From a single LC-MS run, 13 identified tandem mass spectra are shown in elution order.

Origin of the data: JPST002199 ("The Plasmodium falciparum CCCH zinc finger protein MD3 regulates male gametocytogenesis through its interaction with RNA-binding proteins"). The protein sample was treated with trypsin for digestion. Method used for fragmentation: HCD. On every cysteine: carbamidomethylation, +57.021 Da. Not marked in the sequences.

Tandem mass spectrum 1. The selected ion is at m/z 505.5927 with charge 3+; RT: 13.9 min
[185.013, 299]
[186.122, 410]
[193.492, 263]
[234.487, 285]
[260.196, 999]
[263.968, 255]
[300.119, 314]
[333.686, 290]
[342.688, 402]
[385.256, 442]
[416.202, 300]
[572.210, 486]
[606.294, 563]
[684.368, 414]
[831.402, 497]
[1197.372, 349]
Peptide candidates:
  GKKAPSDPQCADIK [90%]
Formula: C63H107N19O22S
Mass error: +0.3 ppm
Explained intensity: 78%
Bonds covered: 5 of 13
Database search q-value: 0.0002
Observed mass: 1513.756 Da
Interpreted peaks:
mz,ion
186.12,b2
260.20,y2
300.12,int(PSD)
333.69,b7-H2O^2
342.69,b7^2
385.26,b4
416.20,y7^2
572.21,int(PQCAD)
606.29,y5
684.37,b7
831.40,y7

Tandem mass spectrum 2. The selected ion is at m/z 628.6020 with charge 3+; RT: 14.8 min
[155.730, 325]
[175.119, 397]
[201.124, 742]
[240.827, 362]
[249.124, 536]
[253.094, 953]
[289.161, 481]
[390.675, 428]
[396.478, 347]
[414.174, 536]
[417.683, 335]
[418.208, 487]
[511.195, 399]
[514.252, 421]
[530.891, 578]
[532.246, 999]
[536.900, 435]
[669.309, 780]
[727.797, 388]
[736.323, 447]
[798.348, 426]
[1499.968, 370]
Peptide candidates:
  EFHDISNENEHNENR [99%]
Formula: C76H110N26O31
Mass error: +0.6 ppm
Explained intensity: 64%
Bonds covered: 7 of 14
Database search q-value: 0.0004
Observed mass: 1882.784 Da
Interpreted peaks:
mz,ion
175.12,y1
201.12,int(IS)
249.12,a2
253.09,int(HD)
289.16,y2
390.68,y6-H2O^2
414.17,b3
418.21,y3
511.20,b4-H2O
532.25,y4
669.31,y5
798.35,y6

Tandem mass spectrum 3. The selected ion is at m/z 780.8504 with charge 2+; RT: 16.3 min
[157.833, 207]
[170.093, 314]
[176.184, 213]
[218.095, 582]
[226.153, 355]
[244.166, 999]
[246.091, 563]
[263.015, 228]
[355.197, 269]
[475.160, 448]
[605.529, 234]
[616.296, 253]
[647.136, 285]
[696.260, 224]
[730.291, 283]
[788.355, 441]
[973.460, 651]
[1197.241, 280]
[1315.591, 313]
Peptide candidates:
  NMDNIGKGDNEEPK [90%]
Formula: C62H101N19O26S
Mass error: -1.5 ppm
Explained intensity: 59%
Bonds covered: 6 of 13
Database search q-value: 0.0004
Observed mass: 1559.686 Da
Interpreted peaks:
mz,ion
218.10,a2
244.17,y2
246.09,b2
355.20,y3-H2O
475.16,b4
616.30,y5
788.36,y7
973.46,y9

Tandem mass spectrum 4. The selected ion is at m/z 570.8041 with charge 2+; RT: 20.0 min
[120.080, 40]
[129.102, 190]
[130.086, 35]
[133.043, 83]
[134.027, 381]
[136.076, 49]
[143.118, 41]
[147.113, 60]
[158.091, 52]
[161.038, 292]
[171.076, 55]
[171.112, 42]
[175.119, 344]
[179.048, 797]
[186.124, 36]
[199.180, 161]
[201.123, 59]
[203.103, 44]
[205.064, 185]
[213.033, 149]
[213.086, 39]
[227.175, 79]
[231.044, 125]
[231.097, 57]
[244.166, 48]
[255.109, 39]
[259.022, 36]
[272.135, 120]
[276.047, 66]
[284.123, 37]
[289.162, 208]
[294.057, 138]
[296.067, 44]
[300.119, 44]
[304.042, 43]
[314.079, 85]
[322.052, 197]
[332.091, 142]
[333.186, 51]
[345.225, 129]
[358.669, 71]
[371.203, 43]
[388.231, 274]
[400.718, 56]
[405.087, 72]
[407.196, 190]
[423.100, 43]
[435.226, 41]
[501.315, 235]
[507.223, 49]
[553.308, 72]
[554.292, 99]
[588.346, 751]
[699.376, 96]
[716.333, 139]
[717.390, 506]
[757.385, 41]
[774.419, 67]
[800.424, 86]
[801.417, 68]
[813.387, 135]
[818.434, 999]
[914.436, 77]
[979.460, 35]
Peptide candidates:
  IITPPNGDGTR [90%]
Formula: C48H81N15O17
Mass error: +0.1 ppm
Explained intensity: 14%
Bonds covered: 5 of 10
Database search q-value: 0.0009
Observed mass: 1139.594 Da
Interpreted peaks:
mz,ion
158.09,y1-NH3
175.12,y1
199.18,a2
227.18,b2
333.19,y3
358.67,y7^2
407.20,y8^2
716.33,y7
813.39,y8
914.44,y9

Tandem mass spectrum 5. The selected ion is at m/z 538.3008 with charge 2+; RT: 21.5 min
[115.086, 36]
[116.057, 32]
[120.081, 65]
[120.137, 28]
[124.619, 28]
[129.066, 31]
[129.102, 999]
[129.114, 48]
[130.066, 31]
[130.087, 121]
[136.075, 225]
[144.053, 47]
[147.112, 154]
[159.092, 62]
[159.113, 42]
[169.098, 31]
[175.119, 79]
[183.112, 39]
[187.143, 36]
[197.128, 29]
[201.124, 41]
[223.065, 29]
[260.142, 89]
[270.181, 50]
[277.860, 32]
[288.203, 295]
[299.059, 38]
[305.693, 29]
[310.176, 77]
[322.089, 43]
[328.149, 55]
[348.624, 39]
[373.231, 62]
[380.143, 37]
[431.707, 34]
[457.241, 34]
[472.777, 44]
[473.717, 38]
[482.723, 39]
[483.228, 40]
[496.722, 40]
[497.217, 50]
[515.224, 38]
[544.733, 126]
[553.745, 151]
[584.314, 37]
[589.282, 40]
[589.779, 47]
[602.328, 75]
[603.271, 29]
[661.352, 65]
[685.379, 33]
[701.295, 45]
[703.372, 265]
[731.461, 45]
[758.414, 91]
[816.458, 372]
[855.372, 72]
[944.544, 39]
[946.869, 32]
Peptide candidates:
  MKITQADLR [99%]
Formula: C45H82N14O14S
Mass error: +1.4 ppm
Explained intensity: 29%
Bonds covered: 6 of 8
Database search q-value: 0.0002
Observed mass: 1074.587 Da
Interpreted peaks:
mz,ion
129.11,immonium R
175.12,y1
260.14,b2
288.20,y2
373.23,b3
457.24,b4-NH3
472.78,y8^2
584.31,b5-H2O
602.33,b5
703.37,y6
816.46,y7
944.54,y8

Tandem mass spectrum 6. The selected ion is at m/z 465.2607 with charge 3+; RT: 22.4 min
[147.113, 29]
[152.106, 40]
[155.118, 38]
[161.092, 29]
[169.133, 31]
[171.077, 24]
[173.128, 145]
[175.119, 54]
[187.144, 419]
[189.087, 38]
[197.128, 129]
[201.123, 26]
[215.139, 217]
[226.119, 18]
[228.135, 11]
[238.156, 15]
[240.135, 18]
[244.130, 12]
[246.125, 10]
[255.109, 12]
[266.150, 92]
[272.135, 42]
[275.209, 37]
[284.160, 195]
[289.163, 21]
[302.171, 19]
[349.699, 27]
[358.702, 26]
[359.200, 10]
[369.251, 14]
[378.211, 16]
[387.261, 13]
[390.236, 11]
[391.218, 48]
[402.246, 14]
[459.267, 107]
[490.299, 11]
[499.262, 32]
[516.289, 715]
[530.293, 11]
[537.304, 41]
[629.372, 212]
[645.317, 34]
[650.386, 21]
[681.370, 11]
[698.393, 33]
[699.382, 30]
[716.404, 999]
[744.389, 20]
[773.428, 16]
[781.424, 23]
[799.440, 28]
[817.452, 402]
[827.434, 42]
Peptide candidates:
  STNKVDVIFDKK [90%]
Formula: C62H104N16O20
Mass error: -0.7 ppm
Explained intensity: 6%
Bonds covered: 8 of 11
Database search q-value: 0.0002
Observed mass: 1392.760 Da
Interpreted peaks:
mz,ion
147.11,y1
161.09,a2
171.08,b2-H2O
189.09,b2
275.21,y2
390.24,y3
530.29,b5
537.30,y4
645.32,b6
650.39,y5
744.39,b7
Probable co-eluting peptide: ITSIGGINR, 2+, precursor 465.77. Ions: y1 175.12, b2 215.14, y2 289.16, b3 302.17, y3 402.25, y4 459.27, y5 516.29, y6 629.37, y7 716.40, y8 817.45

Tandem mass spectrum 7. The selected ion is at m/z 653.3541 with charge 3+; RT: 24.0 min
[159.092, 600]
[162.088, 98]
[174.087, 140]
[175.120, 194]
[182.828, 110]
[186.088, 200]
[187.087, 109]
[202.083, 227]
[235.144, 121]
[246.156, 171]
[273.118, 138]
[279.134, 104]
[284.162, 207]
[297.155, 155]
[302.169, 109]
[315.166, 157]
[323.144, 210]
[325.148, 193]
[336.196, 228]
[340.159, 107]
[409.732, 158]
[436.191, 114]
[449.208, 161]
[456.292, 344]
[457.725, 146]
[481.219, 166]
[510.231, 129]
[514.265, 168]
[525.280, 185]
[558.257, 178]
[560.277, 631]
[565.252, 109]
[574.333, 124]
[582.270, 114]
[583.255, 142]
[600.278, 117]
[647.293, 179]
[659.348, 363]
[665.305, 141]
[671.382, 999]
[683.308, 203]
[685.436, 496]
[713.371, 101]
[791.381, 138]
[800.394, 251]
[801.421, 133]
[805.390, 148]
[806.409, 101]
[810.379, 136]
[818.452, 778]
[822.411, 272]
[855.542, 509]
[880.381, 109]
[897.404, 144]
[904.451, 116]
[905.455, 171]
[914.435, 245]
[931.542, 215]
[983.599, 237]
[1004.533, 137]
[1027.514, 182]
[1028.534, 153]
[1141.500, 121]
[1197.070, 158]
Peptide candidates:
  NSIKNNENLIFPANNKK [99%]
Formula: C85H140N26O27
Mass error: +1.2 ppm
Explained intensity: 36%
Bonds covered: 8 of 16
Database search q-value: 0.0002
Observed mass: 1957.040 Da
Interpreted peaks:
mz,ion
174.09,a2
202.08,b2
297.16,b3-H2O
315.17,b3
336.20,y6^2
409.73,y7^2
449.21,b8-NH3^2
457.73,b8^2
514.27,b9^2
525.28,int(PANNK)
574.33,y5
671.38,y6
800.39,b7
801.42,y7-NH3
818.45,y7
897.40,b8-NH3
914.44,b8
931.54,y8
1027.51,b9

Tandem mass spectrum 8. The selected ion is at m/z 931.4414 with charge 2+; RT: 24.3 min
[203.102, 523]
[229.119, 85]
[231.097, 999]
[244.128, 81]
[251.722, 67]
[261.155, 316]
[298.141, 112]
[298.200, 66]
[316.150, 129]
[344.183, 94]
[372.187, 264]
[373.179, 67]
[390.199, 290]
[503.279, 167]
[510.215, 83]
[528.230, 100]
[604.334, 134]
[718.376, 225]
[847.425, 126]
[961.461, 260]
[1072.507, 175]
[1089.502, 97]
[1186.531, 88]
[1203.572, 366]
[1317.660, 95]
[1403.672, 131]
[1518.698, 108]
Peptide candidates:
  TELDSLNQNENTIENK [99%]
Formula: C75H124N22O33
Mass error: -1.0 ppm
Explained intensity: 94%
Bonds covered: 12 of 15
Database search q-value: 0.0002
Observed mass: 1860.868 Da
Interpreted peaks:
mz,ion
203.10,a2
229.12,int(LD)
231.10,b2
244.13,y2-NH3
261.16,y2
298.14,int(LDS-H2O)
316.15,int(LDS)
344.18,b3
372.19,y3-H2O
373.18,y3-NH3
390.20,y3
503.28,y4
528.23,b5-H2O
604.33,y5
718.38,y6
847.43,y7
961.46,y8
1072.51,y9-NH3
1089.50,y9
1186.53,y10-NH3
1203.57,y10
1403.67,y12
1518.70,y13

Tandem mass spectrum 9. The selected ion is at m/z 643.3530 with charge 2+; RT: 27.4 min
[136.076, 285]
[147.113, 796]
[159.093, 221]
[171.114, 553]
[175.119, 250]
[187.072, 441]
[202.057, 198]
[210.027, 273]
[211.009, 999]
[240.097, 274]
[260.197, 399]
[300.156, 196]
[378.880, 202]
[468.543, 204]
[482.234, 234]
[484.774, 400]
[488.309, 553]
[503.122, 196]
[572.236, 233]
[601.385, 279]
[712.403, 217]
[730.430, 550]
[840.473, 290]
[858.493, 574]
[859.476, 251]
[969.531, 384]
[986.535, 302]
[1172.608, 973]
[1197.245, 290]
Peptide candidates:
  IGEQQEIEVIK [99%]
Formula: C56H96N14O20
Mass error: -0.8 ppm
Explained intensity: 61%
Bonds covered: 9 of 10
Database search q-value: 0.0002
Observed mass: 1284.691 Da
Interpreted peaks:
mz,ion
147.11,y1
171.11,b2
187.07,int(GE)
260.20,y2
300.16,b3
484.77,y8-H2O^2
488.31,y4
601.39,y5
730.43,y6
840.47,y7-H2O
858.49,y7
969.53,y8-NH3
986.54,y8
1172.61,y10

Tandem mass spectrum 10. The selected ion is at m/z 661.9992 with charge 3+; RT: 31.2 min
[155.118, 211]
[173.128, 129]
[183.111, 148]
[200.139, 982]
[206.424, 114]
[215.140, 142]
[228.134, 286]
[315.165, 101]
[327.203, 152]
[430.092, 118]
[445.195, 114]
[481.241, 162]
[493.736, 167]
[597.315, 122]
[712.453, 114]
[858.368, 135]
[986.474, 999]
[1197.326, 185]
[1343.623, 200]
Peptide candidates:
  NLVNSLDEIPPRNDMEK [90%]
Formula: C83H138N24O30S
Mass error: +1.3 ppm
Explained intensity: 66%
Bonds covered: 4 of 16
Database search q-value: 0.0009
Observed mass: 1982.976 Da
Interpreted peaks:
mz,ion
200.14,a2
228.13,b2
315.17,int(NSL)
327.20,b3
445.20,int(SLDE)
493.74,y8^2
986.47,y8
1343.62,y11

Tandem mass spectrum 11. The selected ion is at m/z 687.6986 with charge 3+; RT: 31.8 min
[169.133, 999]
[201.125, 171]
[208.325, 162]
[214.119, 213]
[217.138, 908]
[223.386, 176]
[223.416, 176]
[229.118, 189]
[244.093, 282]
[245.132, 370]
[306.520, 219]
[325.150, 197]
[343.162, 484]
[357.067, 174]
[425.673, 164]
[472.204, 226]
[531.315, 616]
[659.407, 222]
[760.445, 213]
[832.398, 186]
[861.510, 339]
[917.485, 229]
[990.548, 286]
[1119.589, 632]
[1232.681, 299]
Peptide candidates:
  IMENVELIEETTKPSTVK [90%]
Formula: C89H153N21O32S
Mass error: +1.4 ppm
Explained intensity: 69%
Bonds covered: 8 of 17
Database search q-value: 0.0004
Observed mass: 2060.074 Da
Interpreted peaks:
mz,ion
201.13,int(TV)
214.12,int(NV)
217.14,a2
229.12,int(VE)
244.09,int(EN)
245.13,b2
325.15,int(ENV-H2O)
343.16,int(ENV)
472.20,int(ENVE)
531.32,y5
659.41,y6
760.45,y7
861.51,y8
990.55,y9
1119.59,y10
1232.68,y11

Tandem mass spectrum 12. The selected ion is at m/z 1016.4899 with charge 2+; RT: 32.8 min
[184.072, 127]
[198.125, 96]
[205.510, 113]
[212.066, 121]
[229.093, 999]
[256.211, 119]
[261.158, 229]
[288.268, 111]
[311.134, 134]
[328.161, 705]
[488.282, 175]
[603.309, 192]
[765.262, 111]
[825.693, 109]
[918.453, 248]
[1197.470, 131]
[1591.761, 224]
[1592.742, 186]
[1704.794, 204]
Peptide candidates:
  NNVISNMNNIDSIDNINK [90%]
Formula: C82H138N26O32S
Mass error: -1.9 ppm
Explained intensity: 65%
Bonds covered: 6 of 17
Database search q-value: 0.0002
Observed mass: 2030.965 Da
Interpreted peaks:
mz,ion
212.07,b2-NH3
229.09,b2
261.16,y2
311.13,b3-NH3
328.16,b3
488.28,y4
603.31,y5
918.45,y8

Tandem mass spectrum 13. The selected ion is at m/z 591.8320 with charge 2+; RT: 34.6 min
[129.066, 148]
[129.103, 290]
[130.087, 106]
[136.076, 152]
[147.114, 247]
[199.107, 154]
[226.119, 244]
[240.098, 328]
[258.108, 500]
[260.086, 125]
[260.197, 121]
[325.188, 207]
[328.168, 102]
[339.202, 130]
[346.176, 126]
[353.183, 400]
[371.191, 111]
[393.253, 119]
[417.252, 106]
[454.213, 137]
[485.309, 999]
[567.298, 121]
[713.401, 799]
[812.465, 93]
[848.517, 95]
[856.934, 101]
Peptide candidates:
  EQLVPMPQLK [99%]
Formula: C53H91N13O15S
Mass error: +1.4 ppm
Explained intensity: 78%
Bonds covered: 6 of 9
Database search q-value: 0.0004
Observed mass: 1181.649 Da
Interpreted peaks:
mz,ion
129.10,y1-H2O
130.09,y1-NH3
147.11,y1
226.12,int(PQ)
240.10,b2-H2O
258.11,b2
260.20,y2
328.17,int(VPM)
339.20,int(PQL)
353.18,b3-H2O
371.19,b3
454.21,int(PMPQ)
485.31,y4
567.30,int(PMPQL)
713.40,y6
812.47,y7